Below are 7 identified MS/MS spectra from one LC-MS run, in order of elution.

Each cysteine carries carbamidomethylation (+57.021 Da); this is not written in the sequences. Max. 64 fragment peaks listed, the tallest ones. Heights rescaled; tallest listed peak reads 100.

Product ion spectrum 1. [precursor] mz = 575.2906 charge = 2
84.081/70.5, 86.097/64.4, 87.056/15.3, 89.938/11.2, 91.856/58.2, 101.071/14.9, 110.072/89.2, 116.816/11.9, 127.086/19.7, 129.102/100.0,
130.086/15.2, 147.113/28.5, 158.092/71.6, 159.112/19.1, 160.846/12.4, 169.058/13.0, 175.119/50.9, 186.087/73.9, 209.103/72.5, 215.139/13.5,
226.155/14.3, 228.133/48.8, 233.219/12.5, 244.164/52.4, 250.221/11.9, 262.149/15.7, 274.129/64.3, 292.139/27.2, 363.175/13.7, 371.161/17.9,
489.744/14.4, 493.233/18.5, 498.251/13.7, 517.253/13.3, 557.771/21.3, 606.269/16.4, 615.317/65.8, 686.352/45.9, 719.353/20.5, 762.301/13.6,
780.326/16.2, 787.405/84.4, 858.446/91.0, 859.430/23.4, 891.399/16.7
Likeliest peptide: GPHATAPGTNAR
Certainty: near certain
Other candidates: none close
From protein: 3-hydroxy-3-methylglutaryl-coenzyme A reductase 1 (HMG1, P12683)
Residues: 979-990
Protein's organism: Saccharomyces cerevisiae
Measured neutral mass: 1148.567 Da
Ion assignments:
84.081/70.5 n/a, 86.097/64.4 n/a, 87.056/15.3 immonium N, 89.938/11.2 n/a, 91.856/58.2 n/a, 101.071/14.9 n/a, 110.072/89.2 immonium H, 116.816/11.9 n/a, 127.086/19.7 a2, 129.102/100.0 n/a,
130.086/15.2 n/a, 147.113/28.5 n/a, 158.092/71.6 y1-NH3, 159.112/19.1 n/a, 160.846/12.4 n/a, 169.058/13.0 n/a, 175.119/50.9 y1, 186.087/73.9 internal NA, 209.103/72.5 internal HA, 215.139/13.5 n/a,
226.155/14.3 n/a, 228.133/48.8 n/a, 233.219/12.5 n/a, 244.164/52.4 n/a, 250.221/11.9 n/a, 262.149/15.7 n/a, 274.129/64.3 b3-H2O, 292.139/27.2 b3, 363.175/13.7 b4, 371.161/17.9 n/a,
489.744/14.4 y10-NH3 2+, 493.233/18.5 n/a, 498.251/13.7 y10 2+, 517.253/13.3 b6-H2O, 557.771/21.3 n/a, 606.269/16.4 n/a, 615.317/65.8 y6, 686.352/45.9 y7, 719.353/20.5 n/a, 762.301/13.6 n/a,
780.326/16.2 n/a, 787.405/84.4 y8, 858.446/91.0 y9, 859.430/23.4 n/a, 891.399/16.7 n/a

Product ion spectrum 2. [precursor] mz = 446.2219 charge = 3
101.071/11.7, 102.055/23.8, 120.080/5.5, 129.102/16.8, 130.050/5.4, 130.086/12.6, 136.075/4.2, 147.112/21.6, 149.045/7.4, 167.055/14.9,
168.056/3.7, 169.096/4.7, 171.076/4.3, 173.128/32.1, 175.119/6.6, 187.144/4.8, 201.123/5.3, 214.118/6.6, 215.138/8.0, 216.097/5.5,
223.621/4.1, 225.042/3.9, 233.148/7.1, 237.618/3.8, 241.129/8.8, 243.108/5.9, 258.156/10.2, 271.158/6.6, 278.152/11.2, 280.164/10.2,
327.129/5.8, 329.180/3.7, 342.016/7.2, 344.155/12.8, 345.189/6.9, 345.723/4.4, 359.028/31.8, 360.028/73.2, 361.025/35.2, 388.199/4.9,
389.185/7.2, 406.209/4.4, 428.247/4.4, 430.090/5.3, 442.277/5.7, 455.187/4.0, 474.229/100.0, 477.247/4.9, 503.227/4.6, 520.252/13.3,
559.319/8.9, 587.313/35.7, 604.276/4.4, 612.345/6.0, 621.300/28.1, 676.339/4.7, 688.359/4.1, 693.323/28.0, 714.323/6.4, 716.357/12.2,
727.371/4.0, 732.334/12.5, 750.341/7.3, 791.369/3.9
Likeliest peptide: TRSELETNQMK
Certainty: near certain
Other candidates: none close
From protein: ABC transporter ATP-binding protein ARB1 (ARB1, P40024)
Residues: 314-324
Protein's organism: Saccharomyces cerevisiae
Measured neutral mass: 1335.644 Da
Ion assignments:
101.071/11.7 immonium Q, 102.055/23.8 immonium E, 120.080/5.5 n/a, 129.102/16.8 y1-H2O, 130.050/5.4 n/a, 130.086/12.6 y1-NH3, 136.075/4.2 n/a, 147.112/21.6 y1, 149.045/7.4 n/a, 167.055/14.9 n/a,
168.056/3.7 n/a, 169.096/4.7 n/a, 171.076/4.3 n/a, 173.128/32.1 n/a, 175.119/6.6 n/a, 187.144/4.8 n/a, 201.123/5.3 n/a, 214.118/6.6 n/a, 215.138/8.0 n/a, 216.097/5.5 n/a,
223.621/4.1 n/a, 225.042/3.9 n/a, 233.148/7.1 n/a, 237.618/3.8 b4 2+, 241.129/8.8 b2-NH3, 243.108/5.9 n/a, 258.156/10.2 b2, 271.158/6.6 n/a, 278.152/11.2 y2, 280.164/10.2 n/a,
327.129/5.8 n/a, 329.180/3.7 n/a, 342.016/7.2 n/a, 344.155/12.8 internal TNQ, 345.189/6.9 b3, 345.723/4.4 n/a, 359.028/31.8 n/a, 360.028/73.2 n/a, 361.025/35.2 n/a, 388.199/4.9 y3-H2O,
389.185/7.2 y3-NH3, 406.209/4.4 y3, 428.247/4.4 n/a, 430.090/5.3 n/a, 442.277/5.7 n/a, 455.187/4.0 n/a, 474.229/100.0 b4, 477.247/4.9 n/a, 503.227/4.6 y4-NH3, 520.252/13.3 y4,
559.319/8.9 a5, 587.313/35.7 b5, 604.276/4.4 y5-NH3, 612.345/6.0 n/a, 621.300/28.1 y5, 676.339/4.7 n/a, 688.359/4.1 a6, 693.323/28.0 n/a, 714.323/6.4 n/a, 716.357/12.2 b6,
727.371/4.0 n/a, 732.334/12.5 y6-H2O, 750.341/7.3 y6, 791.369/3.9 n/a

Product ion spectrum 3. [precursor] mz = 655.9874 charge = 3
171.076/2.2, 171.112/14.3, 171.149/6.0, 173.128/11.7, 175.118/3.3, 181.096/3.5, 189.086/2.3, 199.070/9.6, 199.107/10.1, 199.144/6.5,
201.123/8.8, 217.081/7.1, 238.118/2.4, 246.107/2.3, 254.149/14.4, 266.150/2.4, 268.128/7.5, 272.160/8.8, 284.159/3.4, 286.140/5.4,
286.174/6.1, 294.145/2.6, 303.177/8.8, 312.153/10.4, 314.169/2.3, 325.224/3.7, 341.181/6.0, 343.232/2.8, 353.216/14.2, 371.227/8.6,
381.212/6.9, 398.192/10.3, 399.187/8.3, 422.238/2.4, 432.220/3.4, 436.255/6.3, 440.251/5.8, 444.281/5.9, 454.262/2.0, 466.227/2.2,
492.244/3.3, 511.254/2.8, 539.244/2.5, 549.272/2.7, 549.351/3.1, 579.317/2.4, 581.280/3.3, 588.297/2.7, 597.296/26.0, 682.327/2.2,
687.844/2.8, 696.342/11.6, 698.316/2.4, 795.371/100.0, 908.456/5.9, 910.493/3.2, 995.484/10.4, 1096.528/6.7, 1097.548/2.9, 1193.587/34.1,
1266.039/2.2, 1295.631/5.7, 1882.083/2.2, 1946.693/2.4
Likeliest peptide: ESISGTPTPTSIPHEEQR
Certainty: near certain
Other candidates: none close
From protein: Pyridoxamine 5'-phosphate oxidase homolog (YPR172W, Q06608)
Residues: 96-113
Protein's organism: Saccharomyces cerevisiae
Measured neutral mass: 1964.940 Da
Ion assignments:
171.076/2.2 n/a, 171.112/14.3 internal TP-CO, 171.149/6.0 n/a, 173.128/11.7 internal SI-CO, 175.118/3.3 y1, 181.096/3.5 internal TP-H2O, 189.086/2.3 a2, 199.070/9.6 b2-H2O, 199.107/10.1 internal TP, 199.144/6.5 n/a,
201.123/8.8 internal SI, 217.081/7.1 b2, 238.118/2.4 n/a, 246.107/2.3 internal SGT, 254.149/14.4 n/a, 266.150/2.4 n/a, 268.128/7.5 internal PTS-H2O, 272.160/8.8 n/a, 284.159/3.4 n/a, 286.140/5.4 internal PTS,
286.174/6.1 n/a, 294.145/2.6 n/a, 303.177/8.8 y2, 312.153/10.4 b3-H2O, 314.169/2.3 n/a, 325.224/3.7 n/a, 341.181/6.0 n/a, 343.232/2.8 n/a, 353.216/14.2 n/a, 371.227/8.6 n/a,
381.212/6.9 n/a, 398.192/10.3 y6 2+, 399.187/8.3 b4-H2O, 422.238/2.4 n/a, 432.220/3.4 y3, 436.255/6.3 n/a, 440.251/5.8 n/a, 444.281/5.9 n/a, 454.262/2.0 n/a, 466.227/2.2 n/a,
492.244/3.3 n/a, 511.254/2.8 n/a, 539.244/2.5 n/a, 549.272/2.7 n/a, 549.351/3.1 n/a, 579.317/2.4 n/a, 581.280/3.3 n/a, 588.297/2.7 y10-H2O 2+, 597.296/26.0 y10 2+, 682.327/2.2 n/a,
687.844/2.8 n/a, 696.342/11.6 y12 2+, 698.316/2.4 y5, 795.371/100.0 y6, 908.456/5.9 y7, 910.493/3.2 n/a, 995.484/10.4 y8, 1096.528/6.7 y9, 1097.548/2.9 n/a, 1193.587/34.1 y10,
1266.039/2.2 n/a, 1295.631/5.7 n/a, 1882.083/2.2 n/a, 1946.693/2.4 n/a

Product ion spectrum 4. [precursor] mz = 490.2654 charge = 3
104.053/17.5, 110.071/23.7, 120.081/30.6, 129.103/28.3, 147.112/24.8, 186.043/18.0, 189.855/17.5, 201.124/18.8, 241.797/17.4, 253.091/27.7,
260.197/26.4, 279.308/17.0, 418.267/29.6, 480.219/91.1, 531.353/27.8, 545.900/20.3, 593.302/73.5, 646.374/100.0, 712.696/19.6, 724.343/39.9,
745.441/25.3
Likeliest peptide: NLHDIMVDLSALK
Certainty: near certain
Other candidates: none close
From protein: Ribosome biogenesis protein RPF2 (RPF2, P36160)
Residues: 41-53
Protein's organism: Saccharomyces cerevisiae
Measured neutral mass: 1467.774 Da
Ion assignments:
104.053/17.5 immonium M, 110.071/23.7 immonium H, 120.081/30.6 n/a, 129.103/28.3 y1-H2O, 147.112/24.8 y1, 186.043/18.0 n/a, 189.855/17.5 n/a, 201.124/18.8 y4-NH3 2+, 241.797/17.4 n/a, 253.091/27.7 internal HD,
260.197/26.4 y2, 279.308/17.0 n/a, 418.267/29.6 y4, 480.219/91.1 b4, 531.353/27.8 y5, 545.900/20.3 n/a, 593.302/73.5 b5, 646.374/100.0 y6, 712.696/19.6 n/a, 724.343/39.9 b6,
745.441/25.3 y7

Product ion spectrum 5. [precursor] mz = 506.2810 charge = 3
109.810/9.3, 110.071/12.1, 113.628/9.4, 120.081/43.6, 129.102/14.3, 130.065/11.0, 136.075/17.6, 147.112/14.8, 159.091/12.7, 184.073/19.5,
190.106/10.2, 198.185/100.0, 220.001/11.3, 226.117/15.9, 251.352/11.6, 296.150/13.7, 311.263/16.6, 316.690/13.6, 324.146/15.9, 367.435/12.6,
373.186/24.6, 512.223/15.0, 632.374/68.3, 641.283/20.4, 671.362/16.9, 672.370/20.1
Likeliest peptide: HWTSFILPQFLK
Certainty: very likely
Other candidates: none close
From protein: Importin beta-like protein KAP122 (KAP122, P32767)
Residues: 938-949
Protein's organism: Saccharomyces cerevisiae
Measured neutral mass: 1515.821 Da
Ion assignments:
109.810/9.3 n/a, 110.071/12.1 immonium H, 113.628/9.4 n/a, 120.081/43.6 immonium F, 129.102/14.3 y1-H2O, 130.065/11.0 n/a, 136.075/17.6 n/a, 147.112/14.8 y1, 159.091/12.7 immonium W, 184.073/19.5 n/a,
190.106/10.2 n/a, 198.185/100.0 n/a, 220.001/11.3 n/a, 226.117/15.9 internal PQ, 251.352/11.6 n/a, 296.150/13.7 a2, 311.263/16.6 n/a, 316.690/13.6 y5 2+, 324.146/15.9 b2, 367.435/12.6 n/a,
373.186/24.6 internal PQF, 512.223/15.0 b4, 632.374/68.3 y5, 641.283/20.4 b5-H2O, 671.362/16.9 n/a, 672.370/20.1 n/a

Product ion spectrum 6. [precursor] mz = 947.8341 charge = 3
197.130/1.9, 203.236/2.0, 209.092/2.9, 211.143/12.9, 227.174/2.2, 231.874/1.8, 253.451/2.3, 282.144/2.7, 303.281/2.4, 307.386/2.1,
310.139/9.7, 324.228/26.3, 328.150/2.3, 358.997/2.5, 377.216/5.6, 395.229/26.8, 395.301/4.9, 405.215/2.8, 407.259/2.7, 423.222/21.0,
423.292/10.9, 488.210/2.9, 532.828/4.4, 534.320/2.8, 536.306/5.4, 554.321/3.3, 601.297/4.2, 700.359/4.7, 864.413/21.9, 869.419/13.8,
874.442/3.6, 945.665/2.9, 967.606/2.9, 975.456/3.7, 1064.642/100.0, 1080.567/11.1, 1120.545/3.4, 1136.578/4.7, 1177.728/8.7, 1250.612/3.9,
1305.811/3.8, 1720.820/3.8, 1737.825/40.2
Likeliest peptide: EPTILQPLLVPLYDEKQPEFNETK
Certainty: very likely
Other candidates: none close
From protein: Glutamate synthase [NADH] (GLT1, Q12680)
Residues: 182-205
Protein's organism: Saccharomyces cerevisiae
Measured neutral mass: 2840.480 Da
Ion assignments:
197.130/1.9 n/a, 203.236/2.0 n/a, 209.092/2.9 b2-H2O, 211.143/12.9 n/a, 227.174/2.2 n/a, 231.874/1.8 n/a, 253.451/2.3 n/a, 282.144/2.7 n/a, 303.281/2.4 n/a, 307.386/2.1 n/a,
310.139/9.7 b3-H2O, 324.228/26.3 internal PLL, 328.150/2.3 b3, 358.997/2.5 n/a, 377.216/5.6 n/a, 395.229/26.8 n/a, 395.301/4.9 n/a, 405.215/2.8 n/a, 407.259/2.7 n/a, 423.222/21.0 b4-H2O,
423.292/10.9 n/a, 488.210/2.9 internal PEFN, 532.828/4.4 n/a, 534.320/2.8 n/a, 536.306/5.4 b5-H2O, 554.321/3.3 b5, 601.297/4.2 n/a, 700.359/4.7 n/a, 864.413/21.9 y7, 869.419/13.8 y14 2+,
874.442/3.6 n/a, 945.665/2.9 n/a, 967.606/2.9 n/a, 975.456/3.7 y8-NH3, 1064.642/100.0 n/a, 1080.567/11.1 y18 2+, 1120.545/3.4 y9, 1136.578/4.7 n/a, 1177.728/8.7 n/a, 1250.612/3.9 n/a,
1305.811/3.8 n/a, 1720.820/3.8 y14-NH3, 1737.825/40.2 y14

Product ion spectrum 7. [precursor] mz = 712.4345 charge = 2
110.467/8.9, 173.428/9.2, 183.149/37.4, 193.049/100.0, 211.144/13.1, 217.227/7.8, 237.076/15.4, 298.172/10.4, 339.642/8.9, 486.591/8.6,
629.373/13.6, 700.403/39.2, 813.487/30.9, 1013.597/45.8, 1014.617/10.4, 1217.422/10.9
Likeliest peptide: VTPISLLALGGIGGR
Certainty: very likely
Other candidates: none close
From protein: Thiamine pyrophosphokinase (THI80, P35202)
Residues: 181-195
Protein's organism: Saccharomyces cerevisiae
Measured neutral mass: 1422.854 Da
Ion assignments:
110.467/8.9 n/a, 173.428/9.2 n/a, 183.149/37.4 n/a, 193.049/100.0 n/a, 211.144/13.1 n/a, 217.227/7.8 n/a, 237.076/15.4 n/a, 298.172/10.4 b3, 339.642/8.9 n/a, 486.591/8.6 n/a,
629.373/13.6 y7, 700.403/39.2 y8, 813.487/30.9 y9, 1013.597/45.8 y11, 1014.617/10.4 n/a, 1217.422/10.9 n/a

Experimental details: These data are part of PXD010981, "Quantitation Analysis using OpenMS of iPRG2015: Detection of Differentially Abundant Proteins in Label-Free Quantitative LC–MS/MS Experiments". The origin of the sample is Saccharomyces cerevisiae. Benchmark study testing how statistical analysis affects the detection of differentially abundant proteins in label-free LC-MS/MS. Four samples with a constant yeast tryptic digest background were spiked with six proteins at different known amounts, and each sample was analysed in three acquisitions. This project holds the OpenMS analysis exported to mzTab. Recorded for this sample: strain: S288c (ATCC 204508); material: tryptic digest of whole cells with spiked-in protein digests; spike-in mixture: sample 1. Enzyme: trypsin. Fragment spectra were generated by HCD and measured on Q Exactive.